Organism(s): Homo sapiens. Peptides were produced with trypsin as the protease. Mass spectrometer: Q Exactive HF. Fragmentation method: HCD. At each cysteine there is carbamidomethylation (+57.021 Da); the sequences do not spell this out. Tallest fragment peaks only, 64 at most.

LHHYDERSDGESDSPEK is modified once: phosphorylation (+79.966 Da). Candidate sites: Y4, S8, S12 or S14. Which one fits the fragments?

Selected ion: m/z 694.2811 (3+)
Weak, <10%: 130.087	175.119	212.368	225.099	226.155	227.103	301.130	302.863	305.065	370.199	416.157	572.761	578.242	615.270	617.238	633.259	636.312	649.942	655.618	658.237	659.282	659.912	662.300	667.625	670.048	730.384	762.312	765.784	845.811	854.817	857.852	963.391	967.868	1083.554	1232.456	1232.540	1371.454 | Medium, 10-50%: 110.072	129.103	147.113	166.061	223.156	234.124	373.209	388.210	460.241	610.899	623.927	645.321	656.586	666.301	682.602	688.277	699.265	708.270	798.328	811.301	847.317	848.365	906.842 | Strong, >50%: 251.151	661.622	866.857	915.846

Take b5 at 666.301, y12(2+) at 708.270 and y13(2+) at 765.784: this evidence fits S8 and not Y4. Judged by y6 at 662.300, y8 at 848.365 and y9 at 963.391, the fit is to S8 and not to S12. The ions y4 at 460.241, b13(2+) at 811.301 and y8 at 848.365 fit S8 and not S14. It is on S8, making the peptide LHHYDERS[Phospho]DGESDSPEK.

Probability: 0.99
Assignments: b2 = 251.151, y15(2+) = 915.846, y15-H3PO4(2+) = 866.857, precursor-H3PO4(3+) = 661.622, y16(3+) = 656.586, y4 = 460.241, y14(2+) = 847.317, y15(3+) = 610.899, imm H = 110.072, b3 = 388.210, a2 = 223.156, y12-H2O(2+) = 699.265, y14-H3PO4(2+) = 798.328, precursor-H2O(3+) = 688.277, y12(2+) = 708.270, b5 = 666.301, y1 = 147.113, b13(2+) = 811.301, y3 = 373.209, y15-H2O(2+) = 906.842, y1-H2O = 129.103, y8 = 848.365, y12-H3PO4(2+) = 659.282, internal HYD = 416.157, y13(2+) = 765.784, y1-NH3 = 130.087, b14-H2O(2+) = 845.811, b3-H2O = 370.199, b14(2+) = 854.817, y6 = 662.300, b13-H3PO4(2+) = 762.312, internal HY = 301.130, y9 = 963.391, b16(2+) = 967.868, b9(2+) = 617.238, internal PE = 227.103